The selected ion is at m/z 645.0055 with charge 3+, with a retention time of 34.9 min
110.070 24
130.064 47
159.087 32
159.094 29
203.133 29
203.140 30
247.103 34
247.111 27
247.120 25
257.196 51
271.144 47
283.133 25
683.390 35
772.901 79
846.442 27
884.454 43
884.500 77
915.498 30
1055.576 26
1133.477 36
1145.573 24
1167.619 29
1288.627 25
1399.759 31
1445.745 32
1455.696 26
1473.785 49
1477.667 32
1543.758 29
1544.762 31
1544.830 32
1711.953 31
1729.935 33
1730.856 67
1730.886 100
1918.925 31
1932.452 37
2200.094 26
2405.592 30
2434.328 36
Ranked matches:
1. KPTEKNLYADIEAAWLA [tentative, 60%]
2. anything else [tentative, 40%]
Peaks accounted for: 159.094 immonium W; 203.140 y2; 772.901 b14^2+; 1473.785 b13; 1544.762 b14; 1730.886 b15

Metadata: Material from Homo sapiens was analysed. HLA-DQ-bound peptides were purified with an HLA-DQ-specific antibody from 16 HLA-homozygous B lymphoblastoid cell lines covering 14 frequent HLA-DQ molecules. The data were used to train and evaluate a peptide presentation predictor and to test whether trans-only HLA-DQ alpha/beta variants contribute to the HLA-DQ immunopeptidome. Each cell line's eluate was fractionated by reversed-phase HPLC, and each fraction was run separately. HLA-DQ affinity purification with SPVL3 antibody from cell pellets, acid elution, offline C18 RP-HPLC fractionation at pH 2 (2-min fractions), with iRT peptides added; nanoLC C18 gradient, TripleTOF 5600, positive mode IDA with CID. Experimental condition: run type: fraction series; strain: IHW09013; material: HLA-homozygous B lymphoblastoid cells; medium: RPMI with 15% fetal bovine serum and sodium pyruvate; extract: HLA-DQ-bound peptides (SPVL3 antibody affinity eluate); fraction: RP-HPLC fraction 27. Proteolytic digestion was not part of the sample preparation. Acquisition instrument: TripleTOF 5600.